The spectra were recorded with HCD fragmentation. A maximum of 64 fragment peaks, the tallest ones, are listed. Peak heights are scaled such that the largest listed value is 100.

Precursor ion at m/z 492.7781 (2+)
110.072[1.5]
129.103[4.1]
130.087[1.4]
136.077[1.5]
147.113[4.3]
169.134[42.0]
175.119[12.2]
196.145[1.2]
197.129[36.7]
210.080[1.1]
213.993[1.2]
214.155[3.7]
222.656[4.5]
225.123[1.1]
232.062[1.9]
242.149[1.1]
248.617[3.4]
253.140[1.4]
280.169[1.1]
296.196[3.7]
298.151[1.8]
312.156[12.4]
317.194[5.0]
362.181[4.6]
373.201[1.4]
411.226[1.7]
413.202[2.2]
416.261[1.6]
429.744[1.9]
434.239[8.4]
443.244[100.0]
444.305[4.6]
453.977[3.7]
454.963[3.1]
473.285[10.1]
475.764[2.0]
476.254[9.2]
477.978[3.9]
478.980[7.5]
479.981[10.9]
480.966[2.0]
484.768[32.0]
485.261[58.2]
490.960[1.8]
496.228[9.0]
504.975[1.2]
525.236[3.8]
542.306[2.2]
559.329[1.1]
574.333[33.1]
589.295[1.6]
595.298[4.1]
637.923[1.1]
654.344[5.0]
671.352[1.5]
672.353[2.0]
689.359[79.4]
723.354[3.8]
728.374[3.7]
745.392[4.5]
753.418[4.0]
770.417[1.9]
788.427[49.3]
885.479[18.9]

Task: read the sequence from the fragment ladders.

Precursor (2+) at m/z 492.7781: neutral mass 983.542 Da.

Series: y; read from: C-terminus; start: water plus a proton (19.018):
y1 175.119: +156.101 = R
y3 317.194: +142.075 = a gap consistent with A + A
y4 416.261: +99.067 = V
y5 473.285: +57.024 = G
y6 574.333: +101.048 = T
y7 689.359: +115.026 = D
y8 788.427: +99.068 = V
y9 885.479: +97.052 = P
Gap from the last y ion to MH+: 99.07 = V

b series from the N-terminal end, starting value H+ (1.007):
b2 197.129: +196.122 = a gap that may be P + V (this step gives no order)
b3 296.196: +99.067 = V
b4 411.226: +115.030 = D

These singly charged ions give only part of the sequence: VPVDTGV[142.075 Da]R.

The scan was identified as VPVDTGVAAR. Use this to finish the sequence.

142.075 Da is AA, whose residues add up to 142.074.
Whole peptide: calculated 983.540 Da, measured 983.542.

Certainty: confident
Ions assigned: {"a2": 169.134, "y1": 175.119, "b2": 197.129, "int. VAA": 242.149, "b3": 296.196, "int. PVD": 312.156, "y3": 317.194, "b4": 411.226, "int. PVDT": 413.202, "y4": 416.261, "y9-H2O++": 434.239, "y9++": 443.244, "y5": 473.285, "y6": 574.333, "y7-H2O": 671.352, "y7": 689.359, "y8-H2O": 770.417, "y8": 788.427, "y9": 885.479}